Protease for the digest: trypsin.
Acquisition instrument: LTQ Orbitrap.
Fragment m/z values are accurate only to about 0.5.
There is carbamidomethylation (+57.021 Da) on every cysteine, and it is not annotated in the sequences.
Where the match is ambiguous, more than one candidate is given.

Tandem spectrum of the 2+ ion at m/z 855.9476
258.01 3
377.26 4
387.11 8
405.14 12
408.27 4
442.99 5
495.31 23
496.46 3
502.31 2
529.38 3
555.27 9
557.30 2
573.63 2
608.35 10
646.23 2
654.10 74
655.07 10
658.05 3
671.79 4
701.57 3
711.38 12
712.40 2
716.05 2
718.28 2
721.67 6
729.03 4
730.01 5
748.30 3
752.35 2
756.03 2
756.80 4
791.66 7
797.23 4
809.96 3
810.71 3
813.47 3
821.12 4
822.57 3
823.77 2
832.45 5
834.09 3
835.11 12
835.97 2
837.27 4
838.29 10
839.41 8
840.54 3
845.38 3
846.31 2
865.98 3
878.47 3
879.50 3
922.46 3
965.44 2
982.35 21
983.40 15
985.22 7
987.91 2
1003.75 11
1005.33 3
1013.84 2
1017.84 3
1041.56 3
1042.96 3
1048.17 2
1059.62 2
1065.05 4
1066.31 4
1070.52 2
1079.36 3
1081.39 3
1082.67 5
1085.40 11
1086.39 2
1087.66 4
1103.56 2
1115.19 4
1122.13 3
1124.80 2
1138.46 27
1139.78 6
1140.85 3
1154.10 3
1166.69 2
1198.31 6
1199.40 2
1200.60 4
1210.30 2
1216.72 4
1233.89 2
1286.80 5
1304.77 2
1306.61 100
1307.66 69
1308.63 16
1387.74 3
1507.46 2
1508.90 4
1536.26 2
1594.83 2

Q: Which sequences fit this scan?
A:
#1 EAGFPAGVFNLISGFGK (confidence 0.99)

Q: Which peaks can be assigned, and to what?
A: 1306.61 = y13, 654.10 = y13²⁺, 1307.66 = y13 13C, 1138.46 = y11, 495.31 = y5, 982.35 = y9, 983.40 = y9 13C, 711.38 = b8-H2O, 405.14 = b4, 835.11 = y8, 1085.40 = b11-H2O, 608.35 = y6, 555.27 = b6-H2O, 387.11 = b4-H2O, 1216.72 = b12, 377.26 = a4, 408.27 = y4, 258.01 = b3, 496.46 = y5 13C, 835.97 = y8 13C, 502.31 = b5, 712.40 = b8-H2O 13C, 965.44 = y9-NH3, 1103.56 = b11

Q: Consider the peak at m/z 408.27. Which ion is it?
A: Identity of m/z 408.27: y4 - the last 4 residues (GFGK), charge 1+.

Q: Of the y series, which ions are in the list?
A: y4, y5, y6, y8, y9, y11 and y13.